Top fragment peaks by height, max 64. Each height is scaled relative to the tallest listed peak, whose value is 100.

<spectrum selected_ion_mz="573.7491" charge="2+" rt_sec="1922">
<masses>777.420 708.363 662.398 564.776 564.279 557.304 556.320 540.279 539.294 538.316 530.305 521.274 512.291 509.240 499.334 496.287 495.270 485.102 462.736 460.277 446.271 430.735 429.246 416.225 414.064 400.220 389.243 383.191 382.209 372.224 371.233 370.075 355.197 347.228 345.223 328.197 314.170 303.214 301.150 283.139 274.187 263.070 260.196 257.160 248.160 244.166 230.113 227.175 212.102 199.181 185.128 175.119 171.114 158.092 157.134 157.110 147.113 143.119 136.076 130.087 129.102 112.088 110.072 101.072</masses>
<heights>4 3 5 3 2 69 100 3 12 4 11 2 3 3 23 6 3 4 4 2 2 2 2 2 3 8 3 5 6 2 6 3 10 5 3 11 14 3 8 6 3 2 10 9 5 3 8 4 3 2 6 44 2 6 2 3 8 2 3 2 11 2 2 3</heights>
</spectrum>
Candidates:
* AC[+47.9847]M[+15.9949]DYPVRK (low, 40%)
Peak annotations: 112.088 is R-NH3 immonium | 129.102 is y1-H2O | 130.087 is y1-NH3 | 136.076 is Y immonium | 147.113 is y1 | 303.214 is y2 | 370.075 is b3 | 430.735 is y7-CH4SO²⁺ | 462.736 is y7²⁺ | 485.102 is b4 | 499.334 is y4 | 662.398 is y5 | 777.420 is y6

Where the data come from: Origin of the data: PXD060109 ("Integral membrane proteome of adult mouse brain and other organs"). Organism of origin: Mus musculus. Recorded for this sample: genotype: wild type; material: bladder; extract: integral membrane fraction (carbonate-extracted); time: adult. The sample was digested using trypsin.